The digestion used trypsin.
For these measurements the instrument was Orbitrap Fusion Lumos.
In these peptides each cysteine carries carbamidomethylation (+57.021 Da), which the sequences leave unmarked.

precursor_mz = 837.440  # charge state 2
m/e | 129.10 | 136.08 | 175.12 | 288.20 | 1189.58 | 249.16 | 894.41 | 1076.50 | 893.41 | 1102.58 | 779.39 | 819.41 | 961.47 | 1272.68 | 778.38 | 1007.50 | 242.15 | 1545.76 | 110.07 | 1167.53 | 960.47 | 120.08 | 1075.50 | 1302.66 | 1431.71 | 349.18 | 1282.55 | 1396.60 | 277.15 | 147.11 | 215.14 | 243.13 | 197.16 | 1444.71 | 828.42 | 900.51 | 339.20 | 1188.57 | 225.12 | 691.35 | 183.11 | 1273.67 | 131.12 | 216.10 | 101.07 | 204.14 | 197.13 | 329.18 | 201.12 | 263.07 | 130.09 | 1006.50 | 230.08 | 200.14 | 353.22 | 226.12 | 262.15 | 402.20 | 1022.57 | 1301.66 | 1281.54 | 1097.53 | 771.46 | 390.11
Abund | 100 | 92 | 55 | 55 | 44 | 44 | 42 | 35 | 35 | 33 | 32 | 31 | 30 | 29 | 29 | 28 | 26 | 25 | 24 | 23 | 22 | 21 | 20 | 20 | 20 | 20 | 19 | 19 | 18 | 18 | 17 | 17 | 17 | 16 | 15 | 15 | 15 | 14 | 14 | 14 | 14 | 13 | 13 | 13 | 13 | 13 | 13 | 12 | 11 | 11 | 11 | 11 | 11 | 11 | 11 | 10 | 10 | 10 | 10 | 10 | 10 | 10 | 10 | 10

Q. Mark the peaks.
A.
y_1+: 175.12
y_2+: 288.20
y_6+: 771.46
y_7+: 900.51
y_9+: 1102.58
y_11+: 1272.68
y_13+: 1444.71
y_14+: 1545.76
b_4+: 402.20
parent-H2O++: 828.42
Q immonium: 101.07

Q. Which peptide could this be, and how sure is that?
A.
#1 KTGDGLSDEELQLLR 99%
Likely also present: YLNDCIDSGWVSSR [z=2] - y_2+ 262.15, b_2+ 277.15, y_3+ 349.18, y_6+ 691.35, y_7+ 778.38, y_8+ 893.41, y_9+ 1006.50